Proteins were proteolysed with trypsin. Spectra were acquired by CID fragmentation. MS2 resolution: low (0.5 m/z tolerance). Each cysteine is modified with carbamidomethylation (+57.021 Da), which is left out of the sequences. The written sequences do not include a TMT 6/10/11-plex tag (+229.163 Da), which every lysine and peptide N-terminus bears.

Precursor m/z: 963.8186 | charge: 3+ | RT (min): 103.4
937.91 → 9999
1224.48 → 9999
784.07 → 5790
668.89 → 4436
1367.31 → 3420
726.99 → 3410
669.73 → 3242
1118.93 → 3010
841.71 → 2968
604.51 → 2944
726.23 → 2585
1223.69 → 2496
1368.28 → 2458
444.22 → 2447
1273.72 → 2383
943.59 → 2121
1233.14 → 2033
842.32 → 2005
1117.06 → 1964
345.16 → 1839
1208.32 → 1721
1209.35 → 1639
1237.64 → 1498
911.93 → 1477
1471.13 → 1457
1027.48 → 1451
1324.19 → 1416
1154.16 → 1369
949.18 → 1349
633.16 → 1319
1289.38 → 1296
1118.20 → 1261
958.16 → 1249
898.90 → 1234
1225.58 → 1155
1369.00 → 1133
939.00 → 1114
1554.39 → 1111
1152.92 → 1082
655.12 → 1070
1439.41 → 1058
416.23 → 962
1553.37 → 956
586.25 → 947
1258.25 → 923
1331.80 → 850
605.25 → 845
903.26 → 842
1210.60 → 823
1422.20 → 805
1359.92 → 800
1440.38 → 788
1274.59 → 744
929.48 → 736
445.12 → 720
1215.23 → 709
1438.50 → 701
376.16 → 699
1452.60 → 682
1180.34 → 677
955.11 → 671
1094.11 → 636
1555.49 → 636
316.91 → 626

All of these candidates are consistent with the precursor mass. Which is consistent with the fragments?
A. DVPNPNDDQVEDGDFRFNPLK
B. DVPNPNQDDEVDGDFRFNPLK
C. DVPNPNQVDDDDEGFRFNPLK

C = DVPNPNQVDDDDEGFRFNPLK.

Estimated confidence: 0.99
Annotated peaks: y1 376.16, y3 586.25, y8++ 604.51, y9++ 668.89, y10++ 726.23, y11++ 784.07, y13++ 898.90, y19++ 1223.69, b1 345.16, b2 444.22, b11 1438.50, b13++ 842.32, b18++ 1152.92, a2 416.23, prec-H2O+++ 958.16, b2 isotope 445.12